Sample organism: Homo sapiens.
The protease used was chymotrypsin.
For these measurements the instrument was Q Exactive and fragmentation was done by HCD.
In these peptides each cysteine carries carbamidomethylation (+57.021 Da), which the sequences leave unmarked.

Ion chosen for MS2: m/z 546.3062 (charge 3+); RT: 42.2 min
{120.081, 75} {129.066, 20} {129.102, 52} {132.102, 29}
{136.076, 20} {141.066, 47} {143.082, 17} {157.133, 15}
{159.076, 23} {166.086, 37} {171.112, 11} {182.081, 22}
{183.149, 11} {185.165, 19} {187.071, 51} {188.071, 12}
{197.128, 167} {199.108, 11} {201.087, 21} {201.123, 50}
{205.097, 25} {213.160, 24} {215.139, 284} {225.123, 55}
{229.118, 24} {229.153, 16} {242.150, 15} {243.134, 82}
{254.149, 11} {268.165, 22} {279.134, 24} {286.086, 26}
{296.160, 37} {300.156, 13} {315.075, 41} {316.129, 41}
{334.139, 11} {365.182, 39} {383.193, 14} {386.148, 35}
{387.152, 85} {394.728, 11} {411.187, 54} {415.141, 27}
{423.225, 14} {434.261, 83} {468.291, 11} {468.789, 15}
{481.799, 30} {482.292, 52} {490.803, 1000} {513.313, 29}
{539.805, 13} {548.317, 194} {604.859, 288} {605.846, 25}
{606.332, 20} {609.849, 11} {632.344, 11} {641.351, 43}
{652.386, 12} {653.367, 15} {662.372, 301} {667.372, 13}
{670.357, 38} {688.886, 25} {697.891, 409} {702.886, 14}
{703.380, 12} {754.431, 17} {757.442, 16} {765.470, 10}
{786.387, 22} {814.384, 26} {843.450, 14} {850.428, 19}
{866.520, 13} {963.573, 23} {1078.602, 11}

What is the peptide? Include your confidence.
ELADIDPTLRPRQL (99%)

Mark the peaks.
490.803: y_8++; 697.891: y_12++; 662.372: y_11++; 604.859: y_10++; 215.139: a_2; 548.317: y_9++; 243.134: b_2; 225.123: b_2-H2O; 411.187: b_4-H2O; 482.292: y_8-NH3++; 187.071: internal AD; 201.123: internal DI-CO; 296.160: b_3-H2O; 481.799: y_8-H2O++; 513.313: y_4; 132.102: y_1; 688.886: y_12-H2O++; 229.118: internal DI; 963.573: y_8-NH3; 159.076: internal AD-CO; 754.431: y_13++; 653.367: y_11-H2O++; 242.150: y_2-H2O; 300.156: internal LAD; 539.805: y_9-NH3++; 866.520: y_7-NH3; 652.386: y_5-NH3; 171.112: internal PT-CO; 468.291: internal PTLR; 199.108: internal PT; 1078.602: y_9-NH3; 765.470: y_6-NH3

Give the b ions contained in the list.
b2.

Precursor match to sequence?
The theoretical value, m/z 546.3054, yields a relative error of +1.4 ppm.